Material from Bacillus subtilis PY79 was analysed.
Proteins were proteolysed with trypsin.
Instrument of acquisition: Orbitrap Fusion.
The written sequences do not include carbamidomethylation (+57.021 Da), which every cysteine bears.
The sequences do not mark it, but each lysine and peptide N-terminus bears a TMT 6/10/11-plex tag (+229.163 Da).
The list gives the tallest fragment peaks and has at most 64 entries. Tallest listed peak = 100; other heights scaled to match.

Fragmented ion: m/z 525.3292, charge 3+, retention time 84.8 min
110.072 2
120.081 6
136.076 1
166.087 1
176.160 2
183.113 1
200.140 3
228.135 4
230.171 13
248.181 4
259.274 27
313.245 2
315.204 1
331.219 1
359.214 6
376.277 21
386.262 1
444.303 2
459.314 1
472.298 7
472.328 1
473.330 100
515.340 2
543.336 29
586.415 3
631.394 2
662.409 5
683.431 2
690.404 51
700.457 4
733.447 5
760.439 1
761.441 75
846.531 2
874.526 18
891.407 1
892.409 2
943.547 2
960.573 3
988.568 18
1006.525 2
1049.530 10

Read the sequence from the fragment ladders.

Precursor m/z 525.3292 at 3+ works out to 1572.966 Da neutral mass.

y series, reading in from the C-terminus, initial value water plus a proton (19.018):
y1 376.277: +357.259 = K(+229.16)
y2 473.330: +97.053 = P
y3 586.415: +113.085 = L/I
y4 700.457: +114.042 = N
Interval from the last y ion to the full peptide (MH+): 873.52 = residues left unassigned

b ions in order from the N-terminus, measured from a proton (1.007):
b1 359.214: +358.207 = E with the terminal +229.16
b2 472.298: +113.084 = L/I
b3 543.336: +71.038 = A
b4 690.404: +147.068 = F
b5 761.441: +71.037 = A
b6 874.526: +113.085 = L/I
b7 988.568: +114.042 = N
Step from the last b ion to MH+ less water: 567.39 = residues left unassigned

Answer: the peptide is EIAFAINIPK, with calculated mass 1572.965 Da. Note that the steps do not separate L from I.

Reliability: very strong, 99%
Annotation: 120.081: imm. F; 200.140: int. IN-CO; 228.135: int. IN; 230.171: cleaved tag; 331.219: a1; 359.214: b1; 376.277: y1; 444.303: a2; 472.298: b2; 473.330: y2; 515.340: a3; 543.336: b3; 586.415: y3; 662.409: a4; 683.431: y4-NH3; 690.404: b4; 700.457: y4; 733.447: a5; 761.441: b5; 846.531: a6; 874.526: b6; 960.573: a7; 988.568: b7